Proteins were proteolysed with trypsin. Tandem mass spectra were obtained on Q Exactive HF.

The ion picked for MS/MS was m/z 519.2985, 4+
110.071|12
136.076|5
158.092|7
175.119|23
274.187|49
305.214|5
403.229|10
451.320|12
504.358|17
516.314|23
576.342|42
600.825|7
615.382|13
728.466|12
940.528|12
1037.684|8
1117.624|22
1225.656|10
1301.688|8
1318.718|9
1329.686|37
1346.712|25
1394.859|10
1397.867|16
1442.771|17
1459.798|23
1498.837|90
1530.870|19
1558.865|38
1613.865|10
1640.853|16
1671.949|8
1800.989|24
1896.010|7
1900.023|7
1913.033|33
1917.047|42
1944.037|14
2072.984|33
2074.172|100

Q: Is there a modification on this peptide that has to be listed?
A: Yes, the following: a TMTpro tag on the N-terminus.

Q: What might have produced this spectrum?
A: (+304.21)-RDPQRPYELVIEVR, very high

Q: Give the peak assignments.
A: 136.076 [Imm-Y] | 158.092 [y1-NH3] | 175.119 [y1] | 274.187 [y2] | 305.214 [intact tag] | 403.229 [y3] | 516.314 [y4] | 576.342 [b2] | 600.825 [b7-NH3 2+] | 615.382 [y5] | 728.466 [y6] | 940.528 [b5-NH3] | 1117.624 [y9] | 1318.718 [a8] | 1329.686 [b8-NH3] | 1346.712 [b8] | 1442.771 [b9-NH3] | 1459.798 [b9] | 1498.837 [y12] | 1530.870 [a10] | 1558.865 [b10] | 1613.865 [y13] | 1671.949 [b11] | 1800.989 [b12] | 2074.172 [precursor]